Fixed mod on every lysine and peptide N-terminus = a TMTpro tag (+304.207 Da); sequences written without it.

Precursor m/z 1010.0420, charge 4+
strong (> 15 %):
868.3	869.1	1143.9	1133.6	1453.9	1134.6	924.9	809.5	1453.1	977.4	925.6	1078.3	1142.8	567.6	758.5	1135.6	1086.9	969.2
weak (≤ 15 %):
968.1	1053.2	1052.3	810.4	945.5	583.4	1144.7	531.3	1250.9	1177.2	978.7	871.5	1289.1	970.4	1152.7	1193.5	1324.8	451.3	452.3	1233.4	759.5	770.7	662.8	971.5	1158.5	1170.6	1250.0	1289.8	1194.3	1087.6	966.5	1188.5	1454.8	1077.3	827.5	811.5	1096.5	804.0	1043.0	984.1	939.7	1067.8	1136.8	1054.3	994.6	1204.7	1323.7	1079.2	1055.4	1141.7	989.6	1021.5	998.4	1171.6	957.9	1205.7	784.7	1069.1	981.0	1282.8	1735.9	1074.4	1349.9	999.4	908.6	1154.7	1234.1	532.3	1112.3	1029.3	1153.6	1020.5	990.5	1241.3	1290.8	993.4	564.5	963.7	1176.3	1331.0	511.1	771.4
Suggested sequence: FMPEPNLPPLVLYDATSLPAGADPQQVINIDQIR
Confidence: highly likely, 90%
Monoisotopic mass: 4036.1304 Da
Mass error: +2.1 ppm
Matched intensity: 38%
Bonds covered: 14 of 33
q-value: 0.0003
Species: Homo sapiens
Observed mass: 4036.139 Da
Residues whose order the peaks leave open: F1-M2, P3-E4, P5-N6, P8-V11, Y13-T16, P19-D23, P24-Q26, N29-I30, D31-R34
Peaks accounted for:
531.3 y4
758.5 y6
871.5 y7
970.4 y8
1323.7 y11
868.3 y16^2
924.9 y17^2
968.1 y18^2
1193.5 y22^2
1250.0 y23^2
1453.1 y27^2
583.4 b2
809.5 b4
1020.5 b6
1133.6 b7
567.6 b7^2
770.7 b11^2
1052.3 b16^2
1086.9 b17-H2O^2
532.3 y4+i
759.5 y6+i
810.4 b4+i
1134.6 b7+i

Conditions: Sampled organism(s): Homo sapiens. Sample conditions: strain: HEK293T; material: cultured cells; extract: AHA-labelled newly synthesized proteins, streptavidin enrichment. Digestion: trypsin. The mass spectrometer used was Orbitrap Fusion Lumos, with CID as the fragmentation method. MS2 resolution: low (0.5 m/z tolerance).